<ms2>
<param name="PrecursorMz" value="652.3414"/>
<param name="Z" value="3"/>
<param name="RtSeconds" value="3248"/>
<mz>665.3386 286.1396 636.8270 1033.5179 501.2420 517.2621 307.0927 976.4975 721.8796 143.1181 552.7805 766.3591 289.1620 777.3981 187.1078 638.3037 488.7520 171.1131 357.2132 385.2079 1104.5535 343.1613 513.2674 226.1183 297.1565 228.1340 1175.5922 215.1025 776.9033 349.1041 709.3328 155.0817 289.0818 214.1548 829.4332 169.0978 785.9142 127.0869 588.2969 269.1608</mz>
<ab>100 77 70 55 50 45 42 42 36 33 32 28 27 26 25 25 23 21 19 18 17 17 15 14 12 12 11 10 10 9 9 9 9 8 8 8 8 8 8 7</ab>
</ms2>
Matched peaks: 289.1620: y3; 501.2420: y5; 638.3037: y6; 709.3328: y7; 766.3591: y8; 976.4975: y10; 488.7520: y10++; 1033.5179: y11; 517.2621: y11++; 1104.5535: y12; 552.7805: y12++; 1175.5922: y13; 588.2969: y13++; 636.8270: y14++; 665.3386: y15++; 721.8796: y16++; 785.9142: y17++; 171.1131: b2; 286.1396: b3; 385.2079: b4; 513.2674: b5; 776.9033: y17-H2O++; 777.3981: y17-NH3++; 143.1181: a2; 357.2132: a4; 127.0869: int GP-CO; 155.0817: int GP; 169.0978: int PA; 187.1078: int DV-CO; 215.1025: int DV; 226.1183: int GPA; 228.1340: int VQ; 297.1565: int GPAA; 343.1613: int DVQ
Best hit: GIDVQLGPAAGPLGAHPDGGR
Confidence in the match: 99%
Calculated mass: 1954.0021 Da
Intensity explained: 92%
Backbone bonds with an ion: 15 of 20
Organism: Aspergillus oryzae
Observed mass: 1954.002 Da
Residues the ladder does not order: G1-I2, P12-L13, P17-D18, G19-R21

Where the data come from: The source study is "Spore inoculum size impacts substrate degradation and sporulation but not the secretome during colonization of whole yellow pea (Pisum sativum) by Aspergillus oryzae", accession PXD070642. Species in the dataset: Lathyrus oleraceus and Aspergillus oryzae RIB40. Aqueous extracts of colonized peas; SDC lysis, TCEP/CAA reduction-alkylation, Lys-C/trypsin digestion, C18 cleanup; nanoLC C18 85 min gradient, Orbitrap Exploris 480 DDA HCD, technical triplicates. The sample: material: aqueous extract of colonized pea; time: 7 days; medium: whole yellow pea (solid-state fermentation). Digest: trypsin. Measurements were performed with Orbitrap Exploris 480 as the instrument.